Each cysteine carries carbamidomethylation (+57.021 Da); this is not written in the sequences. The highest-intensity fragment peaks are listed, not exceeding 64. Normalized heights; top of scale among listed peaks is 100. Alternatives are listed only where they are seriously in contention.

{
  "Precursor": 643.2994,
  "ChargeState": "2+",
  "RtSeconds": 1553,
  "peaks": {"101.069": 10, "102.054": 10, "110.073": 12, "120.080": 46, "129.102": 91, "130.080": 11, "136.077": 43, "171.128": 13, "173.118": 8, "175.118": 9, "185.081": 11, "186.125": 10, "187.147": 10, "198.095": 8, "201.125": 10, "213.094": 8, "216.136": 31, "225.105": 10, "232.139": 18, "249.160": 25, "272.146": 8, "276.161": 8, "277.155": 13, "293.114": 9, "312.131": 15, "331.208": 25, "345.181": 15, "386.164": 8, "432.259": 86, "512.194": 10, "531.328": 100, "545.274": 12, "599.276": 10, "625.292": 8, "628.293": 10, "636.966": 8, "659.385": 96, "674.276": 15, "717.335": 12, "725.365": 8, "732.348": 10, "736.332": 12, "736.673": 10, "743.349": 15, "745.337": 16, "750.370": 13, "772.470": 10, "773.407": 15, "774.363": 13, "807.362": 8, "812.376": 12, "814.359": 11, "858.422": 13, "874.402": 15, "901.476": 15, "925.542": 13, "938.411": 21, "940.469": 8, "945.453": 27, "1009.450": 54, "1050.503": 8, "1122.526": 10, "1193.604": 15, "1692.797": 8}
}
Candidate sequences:
* YIAMM[+15.9949]DLQER (probable)
Modified residues: oxidation on M5 | Formula: C54H88N14O18S2 | Precursor error: +0.0 ppm | Backbone bonds with an ion: 5 of 9 | Protein's organism: Cucumis melo | Residues the ladder does not order: M5-E9
Fragment annotation:
m/z 175.12: y1
m/z 807.36: y6
m/z 938.41: y7
m/z 1009.45: y8
m/z 1122.53: y9
m/z 277.16: b2
m/z 874.40: y7-CH4SO
m/z 249.16: a2
m/z 102.05: immonium E
m/z 136.08: immonium Y

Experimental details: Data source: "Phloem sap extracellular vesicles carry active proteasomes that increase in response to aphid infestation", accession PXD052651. The sample originates from Cucumis melo var. momordica. Sample conditions: material: phloem sap extracellular vesicles. The proteins underwent trypsin digestion. Source instrument: TripleTOF 5600.